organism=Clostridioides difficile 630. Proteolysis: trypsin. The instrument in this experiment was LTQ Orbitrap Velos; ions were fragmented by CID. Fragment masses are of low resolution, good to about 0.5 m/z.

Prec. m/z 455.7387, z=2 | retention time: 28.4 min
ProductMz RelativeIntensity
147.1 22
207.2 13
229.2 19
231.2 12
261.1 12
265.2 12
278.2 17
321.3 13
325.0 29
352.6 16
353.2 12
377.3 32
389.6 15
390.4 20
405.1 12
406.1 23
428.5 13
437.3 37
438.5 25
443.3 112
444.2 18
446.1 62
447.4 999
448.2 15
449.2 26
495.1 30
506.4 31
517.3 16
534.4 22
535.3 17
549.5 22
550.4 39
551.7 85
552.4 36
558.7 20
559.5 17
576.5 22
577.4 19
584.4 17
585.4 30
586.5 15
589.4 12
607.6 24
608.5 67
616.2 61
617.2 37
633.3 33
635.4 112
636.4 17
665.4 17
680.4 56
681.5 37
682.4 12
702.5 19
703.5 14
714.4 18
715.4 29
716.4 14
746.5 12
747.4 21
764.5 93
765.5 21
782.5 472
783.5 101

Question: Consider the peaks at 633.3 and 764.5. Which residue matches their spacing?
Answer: Gap 131.2: methionine (M), residue mass 131.0.

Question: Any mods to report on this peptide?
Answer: No, there is none to report.

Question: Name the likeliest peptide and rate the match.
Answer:
#1 KFEEVMK | 99%

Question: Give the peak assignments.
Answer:
ion	m/z
y1	147.1
b4	534.4
b5	633.3
y5	635.4
y5 iso1	636.4
b6-NH3	747.4
b6	764.5
y6	782.5
y6 iso1	783.5

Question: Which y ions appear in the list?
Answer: y1, y5 and y6.